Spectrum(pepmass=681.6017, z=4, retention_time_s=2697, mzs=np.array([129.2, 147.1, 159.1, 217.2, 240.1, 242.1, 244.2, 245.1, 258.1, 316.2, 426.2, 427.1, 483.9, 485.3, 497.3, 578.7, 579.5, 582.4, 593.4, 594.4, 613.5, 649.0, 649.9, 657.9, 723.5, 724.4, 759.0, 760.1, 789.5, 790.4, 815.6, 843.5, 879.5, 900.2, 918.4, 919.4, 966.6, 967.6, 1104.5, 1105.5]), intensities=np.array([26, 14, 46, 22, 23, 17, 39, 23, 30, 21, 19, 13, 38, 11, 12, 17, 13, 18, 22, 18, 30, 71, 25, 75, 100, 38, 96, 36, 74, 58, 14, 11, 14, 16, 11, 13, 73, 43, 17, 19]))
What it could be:
- AAHHQMNHSAASAMALQPGTLQLIPK [highly likely, 90%]
Chemical formula: C117H191N37O34S2
Calculated mass: 2722.3796 Da
Bonds covered: 7 of 25
Source protein: Muscleblind-like protein 3 (MBNL3, Q9NUK0)
Location: 244-269
Protein's organism: Homo sapiens
Order taken from the database: A1-A11, S12-A13, L16-Q17, P18-I24
Explained peaks:
129.2 y_1-18
147.1 y_1
244.2 y_2
483.9 y_9(2+)
578.7 b_11(2+)
649.0 b_13-18(2+)
657.9 b_13(2+)
723.5 b_14(2+)
759.0 b_15(2+)
815.6 b_16(2+) or y_23(3+)
879.5 b_17(2+)
966.6 y_9

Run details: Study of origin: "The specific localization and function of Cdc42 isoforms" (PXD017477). Species sampled: Homo sapiens. Sample conditions: strain: HEK; material: cell lysate; extract: GFP-Trap immunoprecipitation, on-bead trypsin/LysC digest; time: 2 days after transfection. Digestion: trypsin. Run on Orbitrap Fusion, fragmented with HCD. MS2 resolution: low (0.5 m/z tolerance).